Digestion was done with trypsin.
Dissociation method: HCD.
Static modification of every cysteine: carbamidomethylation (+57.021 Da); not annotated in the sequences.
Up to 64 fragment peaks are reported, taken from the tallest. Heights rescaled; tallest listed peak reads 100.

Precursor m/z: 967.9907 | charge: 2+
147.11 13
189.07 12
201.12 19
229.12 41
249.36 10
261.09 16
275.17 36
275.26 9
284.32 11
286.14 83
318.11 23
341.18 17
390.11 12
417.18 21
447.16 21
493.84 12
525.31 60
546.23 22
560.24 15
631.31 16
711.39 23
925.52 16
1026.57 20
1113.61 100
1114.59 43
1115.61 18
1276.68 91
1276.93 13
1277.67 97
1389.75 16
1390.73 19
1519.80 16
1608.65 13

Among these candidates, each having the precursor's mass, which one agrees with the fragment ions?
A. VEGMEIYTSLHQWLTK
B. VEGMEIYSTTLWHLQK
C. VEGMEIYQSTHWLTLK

Select B (VEGMEIYSTTLWHLQK). Matched ions (b and y): 9 for A, 13 for B and 8 for C.

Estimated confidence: high, 99%
Identified fragments: [(147.11, "y1"), (189.07, "int(GM)"), (201.12, "a2"), (229.12, "b2"), (261.09, "int(ME)"), (275.17, "y2"), (286.14, "b3"), (318.11, "int(EGM)"), (417.18, "b4"), (447.16, "int(EGME)"), (525.31, "y4"), (546.23, "b5"), (711.39, "y5"), (925.52, "y7"), (1026.57, "y8"), (1113.61, "y9"), (1276.68, "y10"), (1389.75, "y11")]